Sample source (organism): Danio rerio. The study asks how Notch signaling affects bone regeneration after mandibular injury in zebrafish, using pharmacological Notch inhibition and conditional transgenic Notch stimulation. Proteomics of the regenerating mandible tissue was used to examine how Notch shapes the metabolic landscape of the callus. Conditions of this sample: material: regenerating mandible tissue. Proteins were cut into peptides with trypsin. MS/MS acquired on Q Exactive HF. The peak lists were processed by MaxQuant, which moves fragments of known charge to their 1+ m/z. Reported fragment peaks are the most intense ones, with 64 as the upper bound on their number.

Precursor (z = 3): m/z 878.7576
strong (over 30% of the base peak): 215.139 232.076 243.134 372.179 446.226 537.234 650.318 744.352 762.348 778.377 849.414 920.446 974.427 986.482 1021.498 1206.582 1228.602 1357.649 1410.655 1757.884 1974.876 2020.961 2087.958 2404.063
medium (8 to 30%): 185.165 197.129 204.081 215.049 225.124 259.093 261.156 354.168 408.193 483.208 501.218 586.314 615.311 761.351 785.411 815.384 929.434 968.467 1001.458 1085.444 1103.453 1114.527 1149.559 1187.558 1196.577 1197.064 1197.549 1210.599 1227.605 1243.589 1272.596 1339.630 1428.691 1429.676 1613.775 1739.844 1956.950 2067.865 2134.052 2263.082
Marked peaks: 261.156 is y(2) +NK, 408.193 is y(3) +M[Oxidation], 537.234 is y(4) +E, 650.318 is y(5) +I, 778.377 is y(6) +Q, 849.414 is y(7) +A, 920.446 is y(8) +A, 1021.498 is y(9) +T, 1149.559 is y(11) +GA, 1206.582 is y(12) +G, 2020.961 is y(19), 2134.052 is y(20) +I, 2263.082 is y(21) +E, 1196.577 is y(22)^2+ +E, 243.134 is b(2) +EL, 372.179 is b(3) +E, 501.218 is b(4) +E, 986.482 is b(8), 1228.602 is b(10) +LE, 1357.649 is b(11) +E, 1428.691 is b(12) +A, 1613.775 is b(15) +GGA, 1187.558 is b(22)^2+, 761.351 is y(6)-NH3, 785.411 is y(7)-CH4SO, 225.124 is b(2)-H2O, 354.168 is b(3)-H2O, 483.208 is b(4)-H2O, 968.467 is b(8)-H2O, 1210.599 is b(10)-H2O, 1339.630 is b(11)-H2O, 215.139 is a(2), 259.093 is EE internal
Shortlist: {"ELEEISERLEEAGGATAAQIEM[Oxidation]NK": "99%"}
Mods: oxidation on M22
Formula: C108H180N30O44S
Calculated mass: 2633.2490 Da
Error: +0.7 ppm
Share of listed intensity explained: 60%
Bonds covered: 17 of 23
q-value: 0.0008
Measured neutral mass: 2633.251 Da
Residues whose order the peaks leave open: E1-L2, S6-R8, L9-E10, G14-A15, N23-K24